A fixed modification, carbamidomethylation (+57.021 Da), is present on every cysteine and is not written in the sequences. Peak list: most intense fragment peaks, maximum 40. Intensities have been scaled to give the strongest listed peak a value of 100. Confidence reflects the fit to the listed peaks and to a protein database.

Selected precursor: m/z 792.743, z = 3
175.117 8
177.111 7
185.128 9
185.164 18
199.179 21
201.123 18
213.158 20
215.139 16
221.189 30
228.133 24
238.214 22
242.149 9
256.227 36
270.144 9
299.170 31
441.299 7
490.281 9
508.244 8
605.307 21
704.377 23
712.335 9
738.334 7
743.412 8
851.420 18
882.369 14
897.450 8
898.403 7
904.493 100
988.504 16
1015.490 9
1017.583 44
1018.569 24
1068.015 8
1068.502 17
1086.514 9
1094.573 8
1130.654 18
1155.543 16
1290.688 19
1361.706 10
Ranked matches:
* INALTAACEAACLILSVDETIK, probability 90%
Matched intensity: 52%
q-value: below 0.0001
Protein's organism: Nasonia vitripennis
Fragment assignments:
  185.13 internal-AL
  201.12 internal-LS
  215.14 internal-LT
  228.13 b2
  299.17 b3
  490.28 y4
  605.31 y5
  704.38 y6
  904.49 y8
  1015.49 b10
  1017.58 y9
  1068.50 b11-H2O
  1086.51 b11
  1130.65 y10
  1290.69 y11
  1361.71 y12

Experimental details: The sample derives from Nasonia vitripennis. Digestion enzyme: trypsin. Instrument used: Q Exactive HF.